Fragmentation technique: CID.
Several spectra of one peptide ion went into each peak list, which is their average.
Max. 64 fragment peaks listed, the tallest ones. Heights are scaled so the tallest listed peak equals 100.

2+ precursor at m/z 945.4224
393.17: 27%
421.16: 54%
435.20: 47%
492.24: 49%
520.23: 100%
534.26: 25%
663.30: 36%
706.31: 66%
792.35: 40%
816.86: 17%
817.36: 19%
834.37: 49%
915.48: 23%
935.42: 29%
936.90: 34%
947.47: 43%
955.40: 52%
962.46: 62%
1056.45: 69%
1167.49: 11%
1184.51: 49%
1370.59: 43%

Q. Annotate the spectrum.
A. [(393.17, "a4"), (421.16, "b4"), (435.20, "y3"), (492.24, "a5"), (520.23, "b5"), (534.26, "y4"), (663.30, "y5"), (706.31, "b6"), (792.35, "y6"), (816.86, "y12++"), (817.36, "y12++ 13C"), (834.37, "b7"), (935.42, "b8"), (936.90, "precursor-NH3++"), (955.40, "y7"), (1056.45, "y8"), (1167.49, "y9-NH3"), (1184.51, "y9"), (1370.59, "y10")]

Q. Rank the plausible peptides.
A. AGEYVWQTYEEVC[+57.0215]QK - 0.99

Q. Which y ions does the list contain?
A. y3, y4, y5, y6, y7, y8, y9, y10 and y12.

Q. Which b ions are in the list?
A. b4, b5, b6, b7 and b8.

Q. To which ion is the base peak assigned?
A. The ion observed at m/z 520.23 is b5. It represents the first 5 residues (AGEYV), charge 1+.

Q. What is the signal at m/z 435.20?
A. m/z 435.20: y3, the last 3 residues (CQK), charge 1+.